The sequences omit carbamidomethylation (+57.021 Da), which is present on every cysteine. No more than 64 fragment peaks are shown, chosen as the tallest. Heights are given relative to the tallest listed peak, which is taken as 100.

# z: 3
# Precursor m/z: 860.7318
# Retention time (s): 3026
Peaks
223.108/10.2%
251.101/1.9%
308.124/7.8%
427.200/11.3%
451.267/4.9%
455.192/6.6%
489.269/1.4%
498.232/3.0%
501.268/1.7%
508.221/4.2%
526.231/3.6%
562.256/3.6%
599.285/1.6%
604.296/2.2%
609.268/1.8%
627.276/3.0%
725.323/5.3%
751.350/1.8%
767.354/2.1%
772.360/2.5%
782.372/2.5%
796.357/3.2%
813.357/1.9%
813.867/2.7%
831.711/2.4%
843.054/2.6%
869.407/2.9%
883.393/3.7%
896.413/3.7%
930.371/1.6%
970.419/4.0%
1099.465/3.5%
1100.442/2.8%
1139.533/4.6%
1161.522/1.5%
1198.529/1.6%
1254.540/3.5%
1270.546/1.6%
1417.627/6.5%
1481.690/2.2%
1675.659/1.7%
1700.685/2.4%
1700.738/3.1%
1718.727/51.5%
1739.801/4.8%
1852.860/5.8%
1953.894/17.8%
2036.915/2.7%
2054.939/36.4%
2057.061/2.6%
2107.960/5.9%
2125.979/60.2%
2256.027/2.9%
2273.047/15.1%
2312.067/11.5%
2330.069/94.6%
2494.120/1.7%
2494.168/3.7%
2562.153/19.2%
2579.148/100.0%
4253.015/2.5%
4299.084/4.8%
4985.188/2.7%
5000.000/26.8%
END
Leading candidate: SYGFATTNLAHYDDKNSEDLYR, almost certain, 99%
PTMs: none | Precursor error: +6.6 ppm | Intensity explained: 54% | Bonds covered: 13 of 21 | From protein: VWFA domain-containing protein (EDS130_LOCUS18120, A0A814LF33) | Position in protein: 681-702 | Neutral mass: 2579.174 Da
Identified fragments:
ion	m/z
y20	2330.069
y18	2125.979
y17	2054.939
y16	1953.894
y19	2273.047
y20-H2O	2312.067
a4	427.200
a2	223.108
b3	308.124
b4	455.192
y11	1417.627
y18-H2O	2107.960
y15	1852.860
y3	451.267
y9	1139.533
b5-H2O	508.221
y7	896.413
b5	526.231
a5	498.232
b6	627.276
y19-NH3	2256.027
y17-H2O	2036.915
y6	782.372
y21 3+	831.711
b2	251.101
y13 2+	813.357
b6-H2O	609.268
a6	599.285

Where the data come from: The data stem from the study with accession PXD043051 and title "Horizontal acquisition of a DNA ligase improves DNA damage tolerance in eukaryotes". The sample originates from Adineta vaga. Sample details: material: whole animal soluble protein extract. The proteins had been digested by trypsin. Source instrument: timsTOF Pro.